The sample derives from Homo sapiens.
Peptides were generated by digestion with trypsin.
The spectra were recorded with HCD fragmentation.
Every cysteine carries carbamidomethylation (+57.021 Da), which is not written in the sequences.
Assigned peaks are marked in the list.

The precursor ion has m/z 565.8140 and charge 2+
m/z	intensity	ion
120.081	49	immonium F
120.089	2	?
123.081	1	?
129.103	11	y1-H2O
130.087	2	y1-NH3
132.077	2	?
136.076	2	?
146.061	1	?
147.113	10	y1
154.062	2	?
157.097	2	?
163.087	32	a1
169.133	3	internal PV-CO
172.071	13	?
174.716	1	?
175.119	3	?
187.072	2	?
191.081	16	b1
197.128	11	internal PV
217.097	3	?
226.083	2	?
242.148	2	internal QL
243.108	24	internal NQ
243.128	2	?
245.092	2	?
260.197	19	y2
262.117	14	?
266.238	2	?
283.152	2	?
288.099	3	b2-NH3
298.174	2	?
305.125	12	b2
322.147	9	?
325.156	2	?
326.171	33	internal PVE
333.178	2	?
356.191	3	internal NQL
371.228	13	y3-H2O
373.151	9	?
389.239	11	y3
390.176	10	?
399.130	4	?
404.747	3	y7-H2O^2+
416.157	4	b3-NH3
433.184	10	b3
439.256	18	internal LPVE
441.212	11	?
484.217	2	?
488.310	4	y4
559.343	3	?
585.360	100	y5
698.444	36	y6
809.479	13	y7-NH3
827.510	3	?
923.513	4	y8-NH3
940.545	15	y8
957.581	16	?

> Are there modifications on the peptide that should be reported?
Yes. Modification entry: carbamylation on the N-terminus.

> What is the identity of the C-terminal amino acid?
That is lysine (K).

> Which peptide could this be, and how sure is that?
[Carbamyl]-FNQLPVELK
ID confidence: confident

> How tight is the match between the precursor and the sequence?
theoretical_mz=565.8139; error=+0.3 ppm.

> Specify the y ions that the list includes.
y1, y2, y3, y4, y5, y6 and y8.

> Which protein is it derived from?
Palmitoyl-protein thioesterase ABHD10, mitochondrial (ABHD10, Q9NUJ1), residues 186 to 194.

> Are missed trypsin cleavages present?
There are none.